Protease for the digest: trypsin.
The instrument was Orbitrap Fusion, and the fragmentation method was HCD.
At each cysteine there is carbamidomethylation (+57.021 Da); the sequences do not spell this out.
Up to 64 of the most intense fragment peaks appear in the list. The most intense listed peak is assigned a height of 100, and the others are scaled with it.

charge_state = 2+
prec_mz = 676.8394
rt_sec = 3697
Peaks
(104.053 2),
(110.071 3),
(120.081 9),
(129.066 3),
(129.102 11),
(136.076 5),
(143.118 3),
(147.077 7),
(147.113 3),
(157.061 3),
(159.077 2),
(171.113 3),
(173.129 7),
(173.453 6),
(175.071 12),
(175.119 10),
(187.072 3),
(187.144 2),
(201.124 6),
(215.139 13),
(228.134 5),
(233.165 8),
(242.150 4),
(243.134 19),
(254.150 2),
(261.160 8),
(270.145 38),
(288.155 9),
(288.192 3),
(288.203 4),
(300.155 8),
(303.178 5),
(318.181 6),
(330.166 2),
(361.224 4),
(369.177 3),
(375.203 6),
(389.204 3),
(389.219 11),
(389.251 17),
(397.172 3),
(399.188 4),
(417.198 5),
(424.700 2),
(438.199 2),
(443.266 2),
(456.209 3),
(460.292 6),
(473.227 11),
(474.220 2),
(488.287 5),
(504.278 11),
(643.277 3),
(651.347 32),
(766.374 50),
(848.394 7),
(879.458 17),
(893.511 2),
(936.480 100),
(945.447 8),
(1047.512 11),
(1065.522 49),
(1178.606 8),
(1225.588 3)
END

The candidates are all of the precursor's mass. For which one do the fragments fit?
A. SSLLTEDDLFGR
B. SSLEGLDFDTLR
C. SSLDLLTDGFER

Choice B (SSLEGLDFDTLR). b and y ion matches: 5 for A, 14 for B and 5 for C.

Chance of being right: 99%
Peak annotations: y8+ (936.480) | y6+ (766.374) | y9+ (1065.522) | b3-H2O+ (270.145) | y5+ (651.347) | internal-LE (243.134) | y7+ (879.458) | y3+ (389.251) | internal-TL (215.139) | b2+ (175.071) | y9-H2O+ (1047.512) | y4+ (504.278) | y1+ (175.119) | b3+ (288.155) | imm F (120.081) | internal-LEG (300.155) | y10+ (1178.606) | internal-SL-CO (173.129) | a2+ (147.077) | internal-SL (201.124) | b4+ (417.198) | y2+ (288.203) | b4-H2O+ (399.188) | b5-H2O+ (456.209) | internal-EG (187.072) | internal-GL (171.113) | a4+ (389.204) | internal-GL-CO (143.118) | b2-H2O+ (157.061) | internal-SLE (330.166) | b5+ (474.220) | internal-EG-CO (159.077) | internal-TL-CO (187.144)